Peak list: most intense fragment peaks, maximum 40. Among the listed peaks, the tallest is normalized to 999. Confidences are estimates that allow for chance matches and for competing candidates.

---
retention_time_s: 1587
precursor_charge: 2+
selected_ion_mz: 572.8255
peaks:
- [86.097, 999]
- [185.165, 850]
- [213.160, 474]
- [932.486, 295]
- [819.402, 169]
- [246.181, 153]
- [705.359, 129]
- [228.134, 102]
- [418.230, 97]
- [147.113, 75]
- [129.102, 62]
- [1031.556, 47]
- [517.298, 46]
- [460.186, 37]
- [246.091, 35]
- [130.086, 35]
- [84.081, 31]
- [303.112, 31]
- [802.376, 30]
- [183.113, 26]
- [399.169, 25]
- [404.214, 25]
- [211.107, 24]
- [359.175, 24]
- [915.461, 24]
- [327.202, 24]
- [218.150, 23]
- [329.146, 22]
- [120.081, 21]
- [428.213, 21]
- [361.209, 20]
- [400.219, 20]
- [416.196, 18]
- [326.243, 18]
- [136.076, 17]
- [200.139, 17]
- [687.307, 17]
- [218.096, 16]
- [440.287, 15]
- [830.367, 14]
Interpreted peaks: 147.113 (y1+ +K), 246.181 (y2+ +V), 361.209 (y3+ +D), 418.230 (y4+ +G), 517.298 (y5+ +V), 705.359 (y7+ +MG), 819.402 (y8+ +N), 932.486 (y9+ +L), 1031.556 (y10+ +V), 213.160 (b2+ +IV), 326.243 (b3+ +L), 440.287 (b4+ +N), 129.102 (y1-H2O+), 130.086 (y1-NH3+), 400.219 (y4-H2O+), 802.376 (y8-NH3+), 915.461 (y9-NH3+), 185.165 (a2+), 200.139 (LN-CO internal), 218.096 (NM-CO internal), 228.134 (LN internal), 246.091 (NM internal), 303.112 (NMG internal), 327.202 (VLN internal), 329.146 (GVGD internal), 359.175 (LNM internal), 416.196 (LNMG internal), 84.081 (immonium K-NH3), 86.097 (immonium L/I)
Top hit: IVLNMGVGDVK - 0.99
Modified residues: none
Molecular formula: C50H89N13O15S
Calculated mass: 1143.6322 Da
Precursor mass error: +3.7 ppm
Intensity explained: 94%
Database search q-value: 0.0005
From protein: Large ribosomal subunit protein uL5 (rplE, A3DJI4)
Residues: 36-46
Organism: Acetivibrio thermocellus
Precursor neutral mass: 1143.636 Da
Order not shown by the fragments: M5-G6

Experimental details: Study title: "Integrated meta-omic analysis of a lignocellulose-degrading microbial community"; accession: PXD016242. Sample details: organism: SEM1b microbial consortium (Ruminiclostridium thermocellum, Coprothermobacter proteolyticus, Methanothermobacter thermautotrophicus and others); material: cells from culture; medium: spruce cellulose medium; time: 13 h. The proteins underwent trypsin digestion. For these measurements the instrument was Q Exactive and fragmentation was done by HCD.